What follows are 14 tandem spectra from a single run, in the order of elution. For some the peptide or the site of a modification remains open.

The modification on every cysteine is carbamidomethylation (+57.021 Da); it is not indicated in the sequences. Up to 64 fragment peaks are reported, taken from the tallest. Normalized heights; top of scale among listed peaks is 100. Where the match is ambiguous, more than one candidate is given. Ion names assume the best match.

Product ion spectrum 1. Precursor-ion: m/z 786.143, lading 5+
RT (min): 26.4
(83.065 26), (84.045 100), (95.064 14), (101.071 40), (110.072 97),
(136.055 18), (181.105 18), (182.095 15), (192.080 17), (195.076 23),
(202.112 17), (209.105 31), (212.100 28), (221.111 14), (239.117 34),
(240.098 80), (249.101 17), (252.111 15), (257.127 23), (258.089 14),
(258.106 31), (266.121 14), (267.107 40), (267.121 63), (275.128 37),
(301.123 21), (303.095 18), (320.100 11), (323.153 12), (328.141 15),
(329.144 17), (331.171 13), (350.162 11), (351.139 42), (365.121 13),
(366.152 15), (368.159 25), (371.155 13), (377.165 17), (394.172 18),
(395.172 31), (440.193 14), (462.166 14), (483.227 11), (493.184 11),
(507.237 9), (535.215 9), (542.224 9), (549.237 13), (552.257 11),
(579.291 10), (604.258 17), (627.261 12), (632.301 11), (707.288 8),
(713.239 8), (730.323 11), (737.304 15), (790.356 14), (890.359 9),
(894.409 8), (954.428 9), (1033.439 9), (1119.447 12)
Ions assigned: nothing assigned
Top hit: no peptide assigned

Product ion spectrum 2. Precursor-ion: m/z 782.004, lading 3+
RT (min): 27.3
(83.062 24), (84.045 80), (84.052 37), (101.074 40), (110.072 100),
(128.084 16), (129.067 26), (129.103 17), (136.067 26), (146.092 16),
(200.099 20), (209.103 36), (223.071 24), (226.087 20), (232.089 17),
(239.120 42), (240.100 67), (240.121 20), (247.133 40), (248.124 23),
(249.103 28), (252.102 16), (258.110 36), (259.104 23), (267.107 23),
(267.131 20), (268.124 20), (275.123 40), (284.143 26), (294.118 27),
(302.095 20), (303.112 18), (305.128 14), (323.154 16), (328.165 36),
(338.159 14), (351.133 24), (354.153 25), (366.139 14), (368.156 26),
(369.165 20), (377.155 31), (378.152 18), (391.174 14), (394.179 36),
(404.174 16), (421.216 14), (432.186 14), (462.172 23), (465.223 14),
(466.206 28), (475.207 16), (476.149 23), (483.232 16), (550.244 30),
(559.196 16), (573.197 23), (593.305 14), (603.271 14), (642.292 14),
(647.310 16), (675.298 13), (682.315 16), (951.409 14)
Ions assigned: nothing assigned
Top hit: not identified

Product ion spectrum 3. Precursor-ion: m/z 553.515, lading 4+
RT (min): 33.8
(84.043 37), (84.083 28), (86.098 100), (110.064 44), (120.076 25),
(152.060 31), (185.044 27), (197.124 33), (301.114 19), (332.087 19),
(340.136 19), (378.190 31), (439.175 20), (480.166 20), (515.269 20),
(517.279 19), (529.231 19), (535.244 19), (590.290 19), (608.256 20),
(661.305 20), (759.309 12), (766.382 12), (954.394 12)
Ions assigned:
954.394: y9
535.244: y10^2+ +D
378.190: b6^2+
590.290: y5-18
661.305: y6-18
84.083: imm. K-17
Top hit: AFNFFKRACDMGSAVSCSR
How sure: possible, 60%

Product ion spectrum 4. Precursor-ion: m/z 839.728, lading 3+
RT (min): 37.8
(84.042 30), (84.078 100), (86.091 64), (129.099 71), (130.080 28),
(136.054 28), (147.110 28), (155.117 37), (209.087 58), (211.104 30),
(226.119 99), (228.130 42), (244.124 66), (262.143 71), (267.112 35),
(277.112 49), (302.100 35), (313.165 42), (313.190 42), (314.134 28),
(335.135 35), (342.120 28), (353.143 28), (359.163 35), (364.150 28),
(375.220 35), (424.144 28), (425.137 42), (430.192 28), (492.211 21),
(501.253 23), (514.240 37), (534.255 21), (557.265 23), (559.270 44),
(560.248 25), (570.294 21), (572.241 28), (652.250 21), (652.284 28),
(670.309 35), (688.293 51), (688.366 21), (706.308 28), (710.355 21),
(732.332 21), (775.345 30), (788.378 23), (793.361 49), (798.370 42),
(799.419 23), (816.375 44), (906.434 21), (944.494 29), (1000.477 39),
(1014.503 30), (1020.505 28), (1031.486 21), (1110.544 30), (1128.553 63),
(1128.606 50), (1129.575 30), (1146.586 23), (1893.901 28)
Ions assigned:
147.110: y1 +K
262.143: y2 +D
375.220: y3 +L
906.434: y15^2+
244.124: b2 +KD
359.163: b3 +D
430.192: b4 +A
706.308: b6 +FE
129.099: y1-18
816.375: y7-98
944.494: y8-98
1031.486: y9-98
670.309: y11-18^2+
226.119: b2-18
342.120: b3-17
559.270: b5-18
560.248: b5-17
688.293: b6-18
302.100: internal DDA
84.042: imm. E-18
84.078: imm. K-17
Top hit: KDDAFENLNLDLSKQES[Phospho]DLDK
How sure: confident, 98%
Chemical formula: C103H166N27O44P

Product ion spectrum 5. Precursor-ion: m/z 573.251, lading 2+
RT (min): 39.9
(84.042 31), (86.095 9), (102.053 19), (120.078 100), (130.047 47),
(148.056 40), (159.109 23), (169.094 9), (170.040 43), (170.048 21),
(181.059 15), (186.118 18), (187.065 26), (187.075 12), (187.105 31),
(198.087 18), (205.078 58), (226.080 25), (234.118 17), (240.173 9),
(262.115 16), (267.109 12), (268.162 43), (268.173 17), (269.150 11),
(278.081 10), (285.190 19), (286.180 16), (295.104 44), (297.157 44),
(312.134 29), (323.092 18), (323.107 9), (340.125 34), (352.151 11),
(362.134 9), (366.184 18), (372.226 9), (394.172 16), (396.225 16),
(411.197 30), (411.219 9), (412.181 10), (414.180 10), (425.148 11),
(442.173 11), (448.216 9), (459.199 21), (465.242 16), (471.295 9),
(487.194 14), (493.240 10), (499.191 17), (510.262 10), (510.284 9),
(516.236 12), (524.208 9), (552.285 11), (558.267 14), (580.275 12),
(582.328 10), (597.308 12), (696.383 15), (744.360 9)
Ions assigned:
148.056: y1 +E
205.078: y2 +G
352.151: y3 +F
187.105: b2 +VS
286.180: b3 +V
130.047: y1-18
187.075: y2-18
169.094: b2-18
268.162: b3-18
582.328: b6-98
696.383: b7-98
159.109: a2
84.042: imm. E-18
102.053: imm. E
120.078: imm. F
Top hit: VSVVS[Phospho]QNFGE
How sure: probable, 85%
Lower-ranked matches: VS[Phospho]VVSQNFGE (unlikely, 5%)
Localization is not certain.
Chemical formula: C46H73N12O20P

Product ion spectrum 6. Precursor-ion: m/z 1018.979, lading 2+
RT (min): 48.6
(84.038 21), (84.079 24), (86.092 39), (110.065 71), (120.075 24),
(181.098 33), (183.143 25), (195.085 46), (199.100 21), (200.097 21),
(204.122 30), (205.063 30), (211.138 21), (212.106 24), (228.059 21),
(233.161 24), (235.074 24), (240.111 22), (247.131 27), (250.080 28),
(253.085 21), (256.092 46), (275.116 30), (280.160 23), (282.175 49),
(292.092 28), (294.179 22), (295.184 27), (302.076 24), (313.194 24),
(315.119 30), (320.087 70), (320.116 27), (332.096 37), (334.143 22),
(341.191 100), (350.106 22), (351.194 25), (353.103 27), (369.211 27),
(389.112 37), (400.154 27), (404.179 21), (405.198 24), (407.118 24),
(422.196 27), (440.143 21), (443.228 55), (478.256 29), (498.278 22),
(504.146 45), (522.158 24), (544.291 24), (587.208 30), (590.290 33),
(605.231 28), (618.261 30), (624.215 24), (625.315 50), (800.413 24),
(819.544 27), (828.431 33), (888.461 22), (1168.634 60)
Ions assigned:
341.191: y3 +HGK
478.256: y4 +H
625.315: y5 +F
1168.634: y10
350.106: b3 +DSM[Oxidation]
407.118: b4 +G
522.158: b5 +D
332.096: b3-18
389.112: b4-18
504.146: b5-18
605.231: b6-64
334.143: internal AFD
369.211: internal SPIA
422.196: internal FHH
84.079: imm. K-17
Top hit: DSM[Oxidation]GDFLSPIAFDFHHGK
How sure: probable, 90%
Chemical formula: C92H129N23O28S

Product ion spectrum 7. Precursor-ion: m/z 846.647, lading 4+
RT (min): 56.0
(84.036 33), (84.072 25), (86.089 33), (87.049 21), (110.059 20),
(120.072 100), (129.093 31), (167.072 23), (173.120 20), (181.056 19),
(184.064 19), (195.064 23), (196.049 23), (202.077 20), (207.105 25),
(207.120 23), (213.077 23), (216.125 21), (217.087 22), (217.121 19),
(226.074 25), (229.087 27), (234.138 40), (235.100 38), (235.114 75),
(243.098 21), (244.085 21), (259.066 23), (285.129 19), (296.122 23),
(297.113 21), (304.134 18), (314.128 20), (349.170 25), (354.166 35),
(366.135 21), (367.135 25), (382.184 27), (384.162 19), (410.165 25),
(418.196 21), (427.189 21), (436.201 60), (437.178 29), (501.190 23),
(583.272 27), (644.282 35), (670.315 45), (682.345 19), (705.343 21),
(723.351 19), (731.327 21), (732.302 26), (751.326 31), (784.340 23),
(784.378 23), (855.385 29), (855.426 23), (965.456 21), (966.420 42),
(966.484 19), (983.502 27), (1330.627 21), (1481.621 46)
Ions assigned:
234.138: y2 +SK
349.170: y3 +D
436.201: y4 +S
583.272: y5 +F
670.315: y6 +S
784.340: y7 +N
855.385: y8 +A
384.162: b9^3+
216.125: y2-18
217.121: y2-17
418.196: y4-18
965.456: y9-18
966.420: y9-17
259.066: b2-18
501.190: b4-18
751.326: b6-18
1481.621: b12-18
382.184: internal PHF
410.165: internal FFD
644.282: internal PHFFD
Top hit: EM[Oxidation]QNLHPHFFDSLENAFNNVQANSFSDSK
How sure: probable, 90%
Chemical formula: C147H211N41O50S

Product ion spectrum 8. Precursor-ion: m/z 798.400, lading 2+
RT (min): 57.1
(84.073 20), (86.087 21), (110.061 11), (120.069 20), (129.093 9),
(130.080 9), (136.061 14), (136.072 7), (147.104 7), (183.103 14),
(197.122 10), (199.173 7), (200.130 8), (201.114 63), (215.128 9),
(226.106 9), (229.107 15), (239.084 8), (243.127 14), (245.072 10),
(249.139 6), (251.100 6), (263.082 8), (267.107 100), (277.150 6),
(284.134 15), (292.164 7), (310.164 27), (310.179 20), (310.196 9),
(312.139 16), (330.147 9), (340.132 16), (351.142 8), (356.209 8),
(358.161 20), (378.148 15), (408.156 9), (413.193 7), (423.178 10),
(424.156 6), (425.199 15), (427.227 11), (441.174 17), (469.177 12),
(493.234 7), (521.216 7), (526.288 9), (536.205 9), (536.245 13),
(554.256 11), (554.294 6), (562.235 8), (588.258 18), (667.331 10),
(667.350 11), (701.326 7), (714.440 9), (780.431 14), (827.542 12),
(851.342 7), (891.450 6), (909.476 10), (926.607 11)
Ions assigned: nothing assigned
Top hit: no confident match

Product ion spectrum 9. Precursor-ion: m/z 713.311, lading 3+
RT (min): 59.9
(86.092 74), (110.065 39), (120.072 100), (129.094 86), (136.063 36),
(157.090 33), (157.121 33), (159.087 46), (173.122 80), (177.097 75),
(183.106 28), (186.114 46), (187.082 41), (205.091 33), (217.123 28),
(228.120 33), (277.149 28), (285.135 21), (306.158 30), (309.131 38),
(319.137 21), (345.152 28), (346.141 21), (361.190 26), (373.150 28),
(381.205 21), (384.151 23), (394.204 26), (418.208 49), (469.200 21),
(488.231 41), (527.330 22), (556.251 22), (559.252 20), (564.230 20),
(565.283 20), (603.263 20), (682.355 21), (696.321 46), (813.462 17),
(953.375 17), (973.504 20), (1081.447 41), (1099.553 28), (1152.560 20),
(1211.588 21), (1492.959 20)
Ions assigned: nothing assigned
Top hit: no reliable match

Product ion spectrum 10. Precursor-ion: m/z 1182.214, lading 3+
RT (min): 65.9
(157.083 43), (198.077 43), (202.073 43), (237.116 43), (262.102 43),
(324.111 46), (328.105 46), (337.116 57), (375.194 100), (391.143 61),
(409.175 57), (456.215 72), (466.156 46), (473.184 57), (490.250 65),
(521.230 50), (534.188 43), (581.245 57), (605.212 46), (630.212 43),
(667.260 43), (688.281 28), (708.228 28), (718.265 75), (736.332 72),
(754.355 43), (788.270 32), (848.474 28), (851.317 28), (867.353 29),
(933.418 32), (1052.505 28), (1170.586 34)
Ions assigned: nothing assigned
Top hit: not identified

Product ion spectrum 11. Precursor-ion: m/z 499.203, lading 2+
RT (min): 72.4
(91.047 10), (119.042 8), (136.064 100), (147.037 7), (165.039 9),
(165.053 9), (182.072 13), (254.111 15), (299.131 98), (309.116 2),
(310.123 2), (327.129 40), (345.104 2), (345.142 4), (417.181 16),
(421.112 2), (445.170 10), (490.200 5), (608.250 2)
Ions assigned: nothing assigned
Top hit: unidentified

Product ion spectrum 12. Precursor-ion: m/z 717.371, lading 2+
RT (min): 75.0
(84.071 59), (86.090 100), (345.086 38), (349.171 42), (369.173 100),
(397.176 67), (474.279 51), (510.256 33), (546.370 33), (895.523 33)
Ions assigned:
397.176: b4
510.256: b5 +I
369.173: a4
Top hit: [Gln->pyro-Glu]-QGDIIESVVFGSSL
How sure: possible, 60%

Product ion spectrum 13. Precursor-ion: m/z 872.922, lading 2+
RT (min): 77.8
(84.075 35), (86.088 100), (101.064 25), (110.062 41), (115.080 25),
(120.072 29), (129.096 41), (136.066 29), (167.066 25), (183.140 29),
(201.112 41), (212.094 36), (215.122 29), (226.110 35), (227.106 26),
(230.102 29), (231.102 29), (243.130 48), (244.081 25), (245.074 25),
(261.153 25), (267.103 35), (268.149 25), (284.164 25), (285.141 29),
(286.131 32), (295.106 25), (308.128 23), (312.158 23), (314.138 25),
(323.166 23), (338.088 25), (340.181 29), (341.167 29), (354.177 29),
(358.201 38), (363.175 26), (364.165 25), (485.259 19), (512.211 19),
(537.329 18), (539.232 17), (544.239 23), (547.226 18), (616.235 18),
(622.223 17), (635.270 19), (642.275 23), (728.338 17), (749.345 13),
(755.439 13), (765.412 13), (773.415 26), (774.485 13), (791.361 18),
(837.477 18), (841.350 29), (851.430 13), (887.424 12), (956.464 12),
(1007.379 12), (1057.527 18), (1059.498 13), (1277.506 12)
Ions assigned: nothing assigned
Top hit: no reliable match

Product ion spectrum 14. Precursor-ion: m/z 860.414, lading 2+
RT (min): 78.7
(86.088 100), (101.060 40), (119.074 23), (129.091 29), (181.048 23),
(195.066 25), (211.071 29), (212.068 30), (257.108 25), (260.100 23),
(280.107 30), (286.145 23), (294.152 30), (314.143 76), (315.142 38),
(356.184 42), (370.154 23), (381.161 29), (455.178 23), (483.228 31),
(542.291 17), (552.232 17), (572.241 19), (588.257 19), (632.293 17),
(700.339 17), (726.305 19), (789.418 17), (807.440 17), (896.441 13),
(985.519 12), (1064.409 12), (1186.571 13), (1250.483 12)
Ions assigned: nothing assigned
Top hit: no reliable match

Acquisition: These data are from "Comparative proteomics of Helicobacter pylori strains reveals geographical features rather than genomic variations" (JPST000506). Conditions of this sample: organism: Helicobacter pylori. The peptides result from digestion with trypsin.